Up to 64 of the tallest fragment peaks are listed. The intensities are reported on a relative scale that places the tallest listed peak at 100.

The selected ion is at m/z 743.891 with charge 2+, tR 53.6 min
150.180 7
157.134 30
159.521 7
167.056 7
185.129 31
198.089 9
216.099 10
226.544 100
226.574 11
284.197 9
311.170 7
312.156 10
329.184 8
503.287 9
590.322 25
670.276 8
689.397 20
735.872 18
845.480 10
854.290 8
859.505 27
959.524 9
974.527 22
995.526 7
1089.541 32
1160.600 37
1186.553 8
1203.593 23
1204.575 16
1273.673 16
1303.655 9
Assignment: ALVDENTLQEAGVK (highly likely)
PTMs: none | Chemical formula: C63H107N17O24 | Intensity explained: 22% | Protein: very-long-chain enoyl-CoA reductase (FOMPIDRAFT_1021388, S8G5Y4) | Precursor neutral mass: 1485.767 Da | Residues the ladder does not order: A1-L2, D4-E5, T7-Q9, E10-K14
Ion assignments:
b2	185.129
a2	157.134
y11	1203.593
y8	845.480
b3	284.197
y5	503.287
y9	959.524
Apparently also in the isolation window: QSIADDGLVSQSLR, 2+, precursor 744.89. Ions: b2 216.099, b3 329.184, y6 689.397, y8 859.505, y9 974.527, y11 1160.600

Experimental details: The analysed material came from Fomitopsis pinicola. The digesting enzyme was trypsin. The spectra were recorded on Orbitrap Exploris 480.